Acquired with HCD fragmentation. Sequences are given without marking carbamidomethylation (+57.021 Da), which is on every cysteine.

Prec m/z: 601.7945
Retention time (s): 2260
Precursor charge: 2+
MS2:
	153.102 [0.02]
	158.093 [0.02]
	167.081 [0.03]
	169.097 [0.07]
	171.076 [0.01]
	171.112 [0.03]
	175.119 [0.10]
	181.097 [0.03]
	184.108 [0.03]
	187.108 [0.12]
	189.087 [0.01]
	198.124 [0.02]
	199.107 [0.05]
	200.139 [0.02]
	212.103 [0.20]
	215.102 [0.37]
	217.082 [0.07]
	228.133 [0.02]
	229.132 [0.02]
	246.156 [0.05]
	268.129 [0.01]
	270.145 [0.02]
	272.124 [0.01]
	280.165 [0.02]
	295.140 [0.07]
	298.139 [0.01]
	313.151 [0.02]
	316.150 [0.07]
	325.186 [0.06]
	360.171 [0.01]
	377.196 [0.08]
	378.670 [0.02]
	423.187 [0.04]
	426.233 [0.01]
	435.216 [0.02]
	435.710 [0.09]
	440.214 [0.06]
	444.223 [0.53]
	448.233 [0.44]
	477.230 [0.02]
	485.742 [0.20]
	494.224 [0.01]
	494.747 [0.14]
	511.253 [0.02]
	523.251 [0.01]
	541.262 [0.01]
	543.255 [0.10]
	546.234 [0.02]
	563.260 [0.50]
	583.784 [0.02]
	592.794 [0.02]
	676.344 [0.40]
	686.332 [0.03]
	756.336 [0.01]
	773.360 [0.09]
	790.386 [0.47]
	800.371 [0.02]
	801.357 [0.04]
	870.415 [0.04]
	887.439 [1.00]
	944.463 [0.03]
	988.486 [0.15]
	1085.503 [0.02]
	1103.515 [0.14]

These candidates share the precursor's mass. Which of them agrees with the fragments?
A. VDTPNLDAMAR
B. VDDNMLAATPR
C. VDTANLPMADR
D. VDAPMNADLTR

Answer: A
Match counts for b and y ions: 14 for A, 5 for B, 9 for C and 5 for D.

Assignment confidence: 99%
Fragment assignments:
158.093	y1-17
171.112	internal TP-28
175.119	y1
181.097	internal TP-18
184.108	internal PN-28
187.108	a2
189.087	internal DT-28
199.107	internal TP
200.139	internal NL-28
212.103	internal PN
215.102	b2
217.082	internal DT
228.133	internal NL
229.132	y2-17
246.156	y2
295.140	internal TPN-18
298.139	b3-18
313.151	internal TPN
316.150	b3
325.186	internal PNL
360.171	y3-17
377.196	y3
426.233	internal TPNL
435.216	y8-18^2+
435.710	y8-17^2+
440.214	internal PNLD
444.223	y8^2+
448.233	y4
485.742	y9-18^2+
494.747	y9^2+
511.253	internal PNLDA
543.255	y10-18^2+
546.234	y5-17
563.260	y5
592.794	p-18^2+
676.344	y6
773.360	y7-17
790.386	y7
870.415	y8-17
887.439	y8
988.486	y9
1085.503	y10-18
1103.515	y10